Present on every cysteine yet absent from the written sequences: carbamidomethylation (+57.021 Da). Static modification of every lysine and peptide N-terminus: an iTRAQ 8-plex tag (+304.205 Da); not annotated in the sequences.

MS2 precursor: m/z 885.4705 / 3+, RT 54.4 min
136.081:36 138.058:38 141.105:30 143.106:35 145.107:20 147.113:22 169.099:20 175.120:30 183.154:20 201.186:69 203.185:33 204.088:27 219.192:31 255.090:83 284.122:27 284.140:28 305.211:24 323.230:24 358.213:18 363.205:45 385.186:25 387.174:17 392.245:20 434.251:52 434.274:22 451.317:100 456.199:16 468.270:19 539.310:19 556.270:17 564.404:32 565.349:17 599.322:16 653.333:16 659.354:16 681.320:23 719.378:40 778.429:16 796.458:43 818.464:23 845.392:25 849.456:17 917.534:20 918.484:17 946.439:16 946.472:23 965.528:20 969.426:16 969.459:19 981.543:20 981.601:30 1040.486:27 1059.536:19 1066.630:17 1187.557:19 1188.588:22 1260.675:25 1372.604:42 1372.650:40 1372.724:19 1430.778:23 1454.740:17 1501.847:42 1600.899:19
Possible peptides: {"EPPPAPLFEPSELTSWSFYR": "90%"}
Modifications: only the fixed ones; Chemical formula: C119[13C]7H180N27[15N]O35; Precursor error: +19.8 ppm; Share of listed intensity explained: 16%; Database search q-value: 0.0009; Precursor neutral mass: 2653.390 Da; Residues the ladder does not order: P2-A5, P6-E9, P10-S11, S15-Y19
Assigned peaks: 175.120 = y1; 845.392 = y6; 946.439 = y7; 1059.536 = y8; 1188.588 = y9; 1372.650 = y11; 434.251 = b1; 796.458 = b5; 778.429 = b5-H2O; 305.211 = tag ion

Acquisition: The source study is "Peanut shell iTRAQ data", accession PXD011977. The biological material was derived from Arachis hypogaea. Experimental condition: run type: fraction series; material: shell; extract: high-pH reversed-phase peptide fraction; itraq channels: mixed treatment conditions. Protein cleavage by trypsin. Spectra from TripleTOF 5600.